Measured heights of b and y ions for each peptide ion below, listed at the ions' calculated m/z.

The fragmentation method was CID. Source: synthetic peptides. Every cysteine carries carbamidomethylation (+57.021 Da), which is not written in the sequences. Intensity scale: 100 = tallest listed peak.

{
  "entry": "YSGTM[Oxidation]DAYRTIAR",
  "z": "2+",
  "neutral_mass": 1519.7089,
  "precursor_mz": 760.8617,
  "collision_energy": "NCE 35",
  "peaks": {"246.156": [2, "y2"], "308.124": [1, "b3"], "359.240": [3, "y3"], "390.230": [3, "y6++"], "409.172": [1, "b4"], "425.748": [23, "y7++"], "460.288": [6, "y4"], "483.262": [6, "y8++"], "531.221": [2, "b9++"], "556.207": [2, "b5"], "581.745": [1, "b10++"], "607.303": [4, "y10++"], "616.389": [3, "y5"], "638.287": [3, "b11++"], "671.234": [14, "b6"], "679.330": [6, "y12++"], "742.271": [100, "b7"], "779.452": [1, "y6"], "850.489": [26, "y7"], "905.335": [1, "b8"], "965.516": [2, "y8"], "1061.436": [3, "b9"], "1112.552": [1, "y9"], "1162.483": [1, "b10"], "1213.599": [1, "y10"], "1275.567": [2, "b11"], "1346.604": [4, "b12"]}
}

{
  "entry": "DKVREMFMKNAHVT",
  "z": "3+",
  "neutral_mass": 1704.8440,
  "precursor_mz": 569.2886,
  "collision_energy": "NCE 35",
  "peaks": {"172.102": [1, "b3++"], "214.119": [1, "y4++"], "219.134": [5, "y2"], "244.129": [1, "b2"], "250.153": [1, "b4++"], "271.140": [1, "y5++"], "314.674": [2, "b5++"], "335.188": [1, "y6++"], "343.198": [1, "b3"], "356.193": [3, "y3"], "380.195": [3, "b6++"], "400.708": [3, "y7++"], "427.230": [2, "y4"], "453.729": [9, "b7++"], "474.242": [2, "y8++"], "499.299": [3, "b4"], "519.249": [13, "b8++"], "539.762": [12, "y9++"], "541.273": [15, "y5"], "583.296": [7, "b9++"], "604.284": [1, "y10++"], "628.341": [8, "b5"], "640.318": [2, "b10++"], "669.368": [9, "y6"], "675.836": [7, "b11++"], "682.334": [6, "y11++"], "731.868": [13, "y12++"], "744.366": [100, "b12++"], "759.382": [5, "b6"], "793.900": [8, "b13++"], "795.916": [3, "y13++"], "800.408": [5, "y7"], "906.450": [6, "b7"], "947.477": [1, "y8"], "1037.491": [5, "b8"], "1078.517": [1, "y9"], "1165.586": [1, "b9"], "1207.560": [1, "y10"], "1279.629": [1, "b10"], "1350.666": [1, "b11"]}
}

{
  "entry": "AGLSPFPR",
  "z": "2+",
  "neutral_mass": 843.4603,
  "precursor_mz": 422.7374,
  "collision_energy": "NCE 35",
  "peaks": {"129.066": [1, "b2"], "175.119": [1, "y1"], "242.150": [13, "b3"], "258.650": [9, "y4++"], "272.172": [4, "y2"], "302.166": [10, "y5++"], "329.182": [48, "b4"], "358.708": [16, "y6++"], "387.219": [1, "y7++"], "419.240": [1, "y3"], "516.293": [100, "y4"], "573.303": [3, "b6"], "603.325": [44, "y5"], "670.356": [1, "b7"], "716.409": [4, "y6"], "773.430": [1, "y7"]}
}

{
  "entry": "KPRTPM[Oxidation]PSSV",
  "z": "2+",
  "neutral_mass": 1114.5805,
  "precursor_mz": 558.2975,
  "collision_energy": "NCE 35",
  "peaks": {"205.118": [7, "y2"], "226.155": [7, "b2"], "292.150": [3, "y3"], "364.200": [8, "b6++"], "382.256": [7, "b3"], "389.203": [75, "y4"], "412.726": [7, "b7++"], "456.242": [76, "b8++"], "483.304": [11, "b4"], "494.250": [33, "y9++"], "499.758": [74, "b9++"], "536.238": [28, "y5"], "580.357": [1, "b5"], "633.291": [10, "y6"], "727.392": [100, "b6"], "734.339": [7, "y7"], "824.445": [1, "b7"], "890.440": [13, "y8"], "911.477": [2, "b8"], "987.493": [46, "y9"], "998.509": [1, "b9"]}
}

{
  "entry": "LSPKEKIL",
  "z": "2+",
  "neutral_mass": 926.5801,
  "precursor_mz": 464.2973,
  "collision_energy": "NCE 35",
  "peaks": {"132.102": [1, "y1"], "201.123": [10, "b2"], "245.186": [5, "y2"], "251.665": [1, "y4++"], "278.160": [1, "b5++"], "342.208": [1, "b6++"], "364.239": [100, "y6++"], "373.281": [1, "y3"], "398.750": [15, "b7++"], "407.755": [13, "y7++"], "426.271": [1, "b4"], "502.324": [2, "y4"], "555.314": [1, "b5"], "630.419": [2, "y5"], "683.409": [9, "b6"], "727.471": [32, "y6"], "796.493": [4, "b7"], "814.503": [2, "y7"]}
}

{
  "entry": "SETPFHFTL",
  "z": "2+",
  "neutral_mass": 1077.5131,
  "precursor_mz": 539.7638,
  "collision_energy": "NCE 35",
  "peaks": {"217.082": [43, "b2"], "233.150": [4, "y2"], "259.142": [1, "y4++"], "318.130": [39, "b3"], "380.218": [4, "y3"], "381.203": [4, "y6++"], "415.182": [1, "b4"], "423.693": [1, "b7++"], "431.727": [42, "y7++"], "474.217": [48, "b8++"], "496.248": [3, "y8++"], "517.277": [12, "y4"], "562.251": [2, "b5"], "664.345": [3, "y5"], "699.310": [7, "b6"], "761.398": [100, "y6"], "846.378": [5, "b7"], "862.446": [90, "y7"], "947.426": [28, "b8"], "991.488": [1, "y8"]}
}

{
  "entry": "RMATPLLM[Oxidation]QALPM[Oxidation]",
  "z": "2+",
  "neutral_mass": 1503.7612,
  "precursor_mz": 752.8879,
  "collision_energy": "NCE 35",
  "peaks": {"263.106": [40, "y2"], "288.149": [1, "b2"], "359.186": [1, "b3"], "376.190": [4, "y3"], "392.231": [1, "b7++"], "447.227": [1, "y4"], "460.234": [5, "b4"], "557.286": [3, "b5"], "565.296": [13, "b10++"], "575.286": [5, "y5"], "621.839": [15, "b11++"], "670.365": [12, "b12++"], "670.370": [12, "b6"], "722.321": [9, "y6"], "783.455": [3, "b7"], "835.405": [2, "y7"], "930.490": [6, "b8"], "948.489": [1, "y8"], "1045.542": [8, "y9"], "1058.549": [4, "b9"], "1129.586": [8, "b10"], "1146.590": [1, "y10"], "1217.627": [1, "y11"], "1242.670": [100, "b11"], "1339.723": [1, "b12"]}
}

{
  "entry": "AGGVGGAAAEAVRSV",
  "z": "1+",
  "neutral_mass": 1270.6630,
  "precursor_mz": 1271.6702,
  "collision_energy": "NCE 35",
  "peaks": {"361.219": [6, "y3"], "460.288": [3, "y4"], "470.236": [3, "b7"], "531.325": [57, "y5"], "541.273": [7, "b8"], "612.310": [8, "b9"], "660.367": [9, "y6"], "731.405": [8, "y7"], "741.353": [14, "b10"], "802.442": [17, "y8"], "812.390": [24, "b11"], "873.479": [13, "y9"], "911.458": [22, "b12"], "930.500": [10, "y10"], "987.522": [14, "y11"], "1067.559": [100, "b13"], "1086.590": [10, "y12"], "1143.612": [43, "y13"], "1154.591": [55, "b14"], "1200.633": [15, "y14"]}
}

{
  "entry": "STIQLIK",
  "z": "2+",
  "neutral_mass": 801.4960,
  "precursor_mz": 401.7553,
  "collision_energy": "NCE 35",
  "peaks": {"147.113": [15, "y1"], "189.087": [31, "b2"], "260.197": [11, "y2"], "302.171": [2, "b3"], "307.715": [7, "y5++"], "358.239": [3, "y6++"], "373.281": [9, "y3"], "430.230": [2, "b4"], "501.340": [22, "y4"], "543.314": [12, "b5"], "614.424": [100, "y5"], "656.398": [25, "b6"], "715.471": [2, "y6"]}
}

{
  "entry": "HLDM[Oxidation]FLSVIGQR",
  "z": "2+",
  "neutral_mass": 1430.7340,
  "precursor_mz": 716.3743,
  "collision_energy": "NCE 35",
  "peaks": {"251.150": [8, "b2"], "303.178": [4, "y2"], "330.195": [3, "y6++"], "360.199": [17, "y3"], "366.177": [1, "b3"], "387.186": [1, "b6++"], "430.702": [6, "b7++"], "460.272": [1, "y8++"], "473.283": [5, "y4"], "480.236": [6, "b8++"], "533.789": [5, "y9++"], "565.289": [3, "b10++"], "572.352": [27, "y5"], "629.318": [4, "b11++"], "647.845": [3, "y11++"], "659.383": [100, "y6"], "660.281": [53, "b5"], "772.468": [50, "y7"], "773.365": [16, "b6"], "860.397": [4, "b7"], "919.536": [50, "y8"], "959.466": [3, "b8"], "1066.571": [3, "y9"], "1072.550": [4, "b9"], "1129.571": [1, "b10"], "1181.598": [14, "y10"], "1257.630": [57, "b11"], "1294.682": [2, "y11"]}
}

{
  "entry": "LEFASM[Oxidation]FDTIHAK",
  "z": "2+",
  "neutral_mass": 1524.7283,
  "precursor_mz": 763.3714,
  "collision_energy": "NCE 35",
  "peaks": {"218.150": [1, "y2"], "243.134": [8, "b2"], "355.209": [17, "y3"], "390.202": [10, "b3"], "416.222": [1, "y7++"], "461.239": [5, "b4"], "468.293": [6, "y4"], "489.739": [1, "y8++"], "533.255": [10, "y9++"], "548.271": [3, "b5"], "569.341": [30, "y5"], "642.308": [100, "y11++"], "654.800": [2, "b11++"], "684.367": [17, "y6"], "690.319": [2, "b12++"], "695.307": [6, "b6"], "706.829": [9, "y12++"], "831.436": [30, "y7"], "842.375": [4, "b7"], "957.402": [12, "b8"], "978.471": [20, "y8"], "1058.450": [4, "b9"], "1065.503": [50, "y9"], "1136.541": [23, "y10"], "1171.534": [7, "b10"], "1283.609": [16, "y11"], "1308.593": [17, "b11"], "1379.630": [7, "b12"], "1412.651": [1, "y12"]}
}

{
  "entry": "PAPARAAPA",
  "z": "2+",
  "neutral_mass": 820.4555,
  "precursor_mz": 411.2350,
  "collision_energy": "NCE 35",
  "peaks": {"169.097": [31, "b2"], "187.108": [15, "y2"], "243.145": [13, "y5++"], "258.145": [7, "y3"], "266.150": [1, "b3"], "282.666": [2, "b6++"], "318.185": [3, "b7++"], "327.190": [86, "y7++"], "337.187": [2, "b4"], "362.709": [7, "y8++"], "366.711": [20, "b8++"], "485.283": [18, "y5"], "556.320": [3, "y6"], "564.325": [12, "b6"], "635.362": [19, "b7"], "653.373": [100, "y7"], "724.410": [4, "y8"]}
}